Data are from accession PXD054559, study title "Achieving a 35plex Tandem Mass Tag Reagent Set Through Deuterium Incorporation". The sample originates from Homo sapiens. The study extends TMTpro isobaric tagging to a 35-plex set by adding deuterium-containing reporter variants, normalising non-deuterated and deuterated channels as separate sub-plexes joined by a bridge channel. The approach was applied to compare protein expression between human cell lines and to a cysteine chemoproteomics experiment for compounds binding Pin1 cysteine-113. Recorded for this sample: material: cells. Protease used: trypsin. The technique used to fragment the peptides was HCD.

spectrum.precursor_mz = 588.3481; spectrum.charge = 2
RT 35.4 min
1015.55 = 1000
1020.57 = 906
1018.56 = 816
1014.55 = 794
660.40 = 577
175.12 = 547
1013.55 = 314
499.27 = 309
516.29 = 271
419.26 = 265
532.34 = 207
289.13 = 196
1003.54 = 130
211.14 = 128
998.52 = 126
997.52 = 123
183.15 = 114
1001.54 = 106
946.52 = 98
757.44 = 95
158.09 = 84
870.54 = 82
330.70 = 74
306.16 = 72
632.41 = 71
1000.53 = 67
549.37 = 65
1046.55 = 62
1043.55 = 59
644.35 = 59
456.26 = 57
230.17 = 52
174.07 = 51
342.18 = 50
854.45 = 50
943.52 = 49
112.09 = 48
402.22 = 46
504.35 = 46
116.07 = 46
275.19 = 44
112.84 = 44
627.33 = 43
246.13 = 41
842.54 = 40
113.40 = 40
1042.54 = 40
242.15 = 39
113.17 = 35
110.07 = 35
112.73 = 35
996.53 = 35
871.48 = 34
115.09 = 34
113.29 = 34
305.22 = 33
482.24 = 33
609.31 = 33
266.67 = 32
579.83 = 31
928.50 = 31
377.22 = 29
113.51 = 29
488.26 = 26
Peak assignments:
660.40	b3+
175.12	y1+
499.27	y4-NH3+
516.29	y4+
419.26	b1+
532.34	b2+
289.13	y2-NH3+
158.09	y1-NH3+
870.54	b5+
306.16	y2+
632.41	a3+
644.35	y5+
342.18	internal PLM
112.09	immonium R-NH3
402.22	y3-NH3+
504.35	a2+
627.33	y5-NH3+
842.54	a5+
305.22	intact tag
579.83	p-NH3++
Candidate: (tmtpro)-NLQPLMR
Match confidence: 0.99
Mods: a TMTpro tag on the N-terminus
Elemental formula: C45[13C]7H91N13[15N]2O13S
Error: -0.0 ppm
Matched intensity: 34%
Bonds covered: 5 of 6
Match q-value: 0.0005
Order not fixed by the main ion series: P4-L5